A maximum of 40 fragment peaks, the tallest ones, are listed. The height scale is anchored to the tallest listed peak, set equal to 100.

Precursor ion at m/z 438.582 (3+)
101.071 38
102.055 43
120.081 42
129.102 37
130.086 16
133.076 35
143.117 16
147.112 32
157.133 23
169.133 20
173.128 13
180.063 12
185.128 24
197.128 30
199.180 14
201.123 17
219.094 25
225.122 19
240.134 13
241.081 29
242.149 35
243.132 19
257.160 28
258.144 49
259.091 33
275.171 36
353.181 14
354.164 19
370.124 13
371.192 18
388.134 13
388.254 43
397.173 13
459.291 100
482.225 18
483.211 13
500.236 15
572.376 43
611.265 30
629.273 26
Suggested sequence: QLEEELLALQK - almost certain, 99%
PTMs: none
Elemental formula: C58H100N14O20
Monoisotopic mass: 1312.7238 Da
Explained intensity: 77%
Protein: Tropomyosin 2 (beta) (tpm2, A0A0R4IM99)
Location: 38-48
Organism: Danio rerio
Measured neutral mass: 1312.724 Da
Stretches of unproven order: Q1-L2
Ions assigned: 101.071 [a1]; 102.055 [immonium E]; 129.102 [y1-H2O]; 130.086 [y1-NH3]; 147.112 [y1]; 157.133 [internal LA-CO]; 185.128 [internal LA]; 225.122 [b2-NH3]; 241.081 [internal EE-H2O]; 242.149 [b2]; 243.132 [internal LE]; 257.160 [y2-H2O]; 258.144 [y2-NH3]; 259.091 [internal EE]; 275.171 [y2]; 353.181 [b3-H2O]; 354.164 [b3-NH3]; 370.124 [internal EEE-H2O]; 371.192 [b3]; 388.134 [internal EEE]; 388.254 [y3]; 459.291 [y4]; 482.225 [b4-H2O]; 483.211 [b4-NH3]; 500.236 [b4]; 572.376 [y5]; 611.265 [b5-H2O]; 629.273 [b5]

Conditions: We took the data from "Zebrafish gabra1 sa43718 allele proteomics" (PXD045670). Organism: Danio rerio. Recorded for this sample: material: whole brain homogenate. Proteolysis: trypsin. Instrument for these spectra: Q Exactive.